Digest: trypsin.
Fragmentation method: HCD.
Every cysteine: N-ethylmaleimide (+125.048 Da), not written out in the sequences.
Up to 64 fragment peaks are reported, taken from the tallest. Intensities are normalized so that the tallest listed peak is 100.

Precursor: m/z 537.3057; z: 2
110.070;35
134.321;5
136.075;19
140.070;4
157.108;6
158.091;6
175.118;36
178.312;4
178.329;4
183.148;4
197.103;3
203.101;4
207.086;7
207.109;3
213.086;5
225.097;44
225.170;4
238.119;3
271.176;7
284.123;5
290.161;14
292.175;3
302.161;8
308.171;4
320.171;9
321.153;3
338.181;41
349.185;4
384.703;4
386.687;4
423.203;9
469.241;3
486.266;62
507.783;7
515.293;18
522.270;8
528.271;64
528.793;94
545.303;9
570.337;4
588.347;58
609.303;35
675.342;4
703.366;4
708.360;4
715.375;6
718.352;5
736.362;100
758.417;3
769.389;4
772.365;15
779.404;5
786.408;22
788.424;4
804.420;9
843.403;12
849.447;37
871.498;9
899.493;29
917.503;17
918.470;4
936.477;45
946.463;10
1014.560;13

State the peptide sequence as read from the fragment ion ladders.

Neutral mass 1072.597 Da (precursor m/z 537.3057, 2+).

Starting from water plus a proton (19.018), the y series reads from the C-terminus:
y1 175.118: +156.100 = R
y? 588.347: +413.229 = a gap, left open
y? 703.366: +115.019 = D
y? 804.420: +101.054 = T
y? 917.503: +113.083 = L/I
Gap between the last y ion and the whole peptide (MH+): 156.10 = R

b fragments, read from the N-terminus, starting with one proton (1.007):
b? 486.266: +485.259 = a gap, left open
b? 715.375: +229.109 = possibly Q + T
b? 786.408: +71.033 = A
b? 899.493: +113.085 = L/I
(MH+ - H2O) less the final b ion: 156.10 = R

Combined: RLTD[229.109]ALR. These steps give only the mass of each gap. Each L may be isoleucine.

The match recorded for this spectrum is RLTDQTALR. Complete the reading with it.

The gap of 229.109 is QT, calculated 229.106.
The whole peptide comes to 1072.599 Da, against 1072.597 measured.

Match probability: 0.99
Matched peaks: y1-H2O at 157.108, y1-NH3 at 158.091, y1 at 175.118, y2-NH3 at 271.176, b6-H2O^2+ at 349.185, b7-H2O^2+ at 384.703, b4-NH3 at 469.241, b4 at 486.266, precursor-NH3^2+ at 528.793, y5-H2O at 570.337, y5 at 588.347, y6 at 703.366, b6 at 715.375, a7 at 758.417, b7-NH3 at 769.389, b7 at 786.408, y7 at 804.420, a8 at 871.498, b8 at 899.493, y8 at 917.503
Looks chimeric with: HSIPTAEYR (2+), giving b2 at 225.097, b3 at 338.181, b7 at 736.362, y7 at 849.447, y8 at 936.477